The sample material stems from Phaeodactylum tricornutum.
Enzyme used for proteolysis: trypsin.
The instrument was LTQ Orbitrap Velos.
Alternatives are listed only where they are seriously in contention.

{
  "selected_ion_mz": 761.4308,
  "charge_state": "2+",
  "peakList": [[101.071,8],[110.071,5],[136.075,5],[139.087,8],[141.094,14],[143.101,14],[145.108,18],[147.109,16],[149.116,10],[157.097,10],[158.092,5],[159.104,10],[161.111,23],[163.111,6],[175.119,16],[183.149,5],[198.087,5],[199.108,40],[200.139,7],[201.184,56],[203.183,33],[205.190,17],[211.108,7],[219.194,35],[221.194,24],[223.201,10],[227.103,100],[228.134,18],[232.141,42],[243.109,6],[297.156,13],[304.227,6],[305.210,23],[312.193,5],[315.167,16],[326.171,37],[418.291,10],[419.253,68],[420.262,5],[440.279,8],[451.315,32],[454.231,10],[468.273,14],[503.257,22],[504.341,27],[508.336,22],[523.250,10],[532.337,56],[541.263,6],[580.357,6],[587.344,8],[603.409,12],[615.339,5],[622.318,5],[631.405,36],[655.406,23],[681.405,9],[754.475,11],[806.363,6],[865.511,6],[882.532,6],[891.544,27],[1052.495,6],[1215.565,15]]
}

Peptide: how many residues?
Its length is 11 residues.

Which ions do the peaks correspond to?
* 227.10 = b(2)
* 199.11 = a(2)
* 326.17 = b(3)
* 451.32 = y(1)
* 655.41 = y(3)
* 305.21 = cleaved tag
* 508.34 = y(2)
* 315.17 = internal VQS
* 297.16 = internal VQS-H2O
* 754.48 = y(4)
* 454.23 = b(4)
* 523.25 = b(5)-H2O
* 101.07 = immonium Q
* 882.53 = y(5)
* 541.26 = b(5)
* 865.51 = y(5)-NH3
* 622.32 = b(6)-H2O

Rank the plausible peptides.
PEVQSVQVFGK[iTRAQ8plex], 99%

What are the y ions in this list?
y1, y2, y3, y4 and y5.